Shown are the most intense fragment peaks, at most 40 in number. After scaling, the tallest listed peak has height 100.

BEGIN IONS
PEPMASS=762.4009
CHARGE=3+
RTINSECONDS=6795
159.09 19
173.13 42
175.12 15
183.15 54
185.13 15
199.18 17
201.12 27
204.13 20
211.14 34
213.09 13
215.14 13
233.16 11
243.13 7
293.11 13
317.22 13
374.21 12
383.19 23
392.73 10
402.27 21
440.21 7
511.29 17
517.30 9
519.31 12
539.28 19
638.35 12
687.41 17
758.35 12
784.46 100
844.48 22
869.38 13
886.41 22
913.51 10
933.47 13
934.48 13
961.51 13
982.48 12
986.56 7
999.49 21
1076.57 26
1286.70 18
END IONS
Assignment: IAAWNSDQLPIYEPGLDGVVK, very high
Chemical formula: C105H161N25O32
Precursor error: +3.0 ppm
Share of listed intensity explained: 68%
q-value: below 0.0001
Order taken from the database: I1-A2, A3-D7, P10-I11, G15-L16, V19-K21
What each peak is: 159.09 = imm W, 173.13 = y3^2+, 183.15 = int(LP-CO), 185.13 = b2, 211.14 = int(LP), 293.11 = int(YE), 374.21 = int(PIY), 383.19 = int(PGLD), 392.73 = y8^2+, 402.27 = y4, 440.21 = int(PGLDG), 517.30 = y5, 539.28 = int(PGLDGV), 687.41 = y7, 758.35 = b7, 784.46 = y8, 869.38 = b8-NH3, 886.41 = b8, 913.51 = y9, 982.48 = b9-NH3, 999.49 = b9, 1076.57 = y10, 1286.70 = y12

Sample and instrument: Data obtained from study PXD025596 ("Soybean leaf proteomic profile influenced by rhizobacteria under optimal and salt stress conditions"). Source organism: Glycine max. The sample: material: leaf; setting: growth chamber, vermiculite; time: 28 days after planting. The protein sample was treated with trypsin for digestion. The mass spectrometer was Q Exactive HF.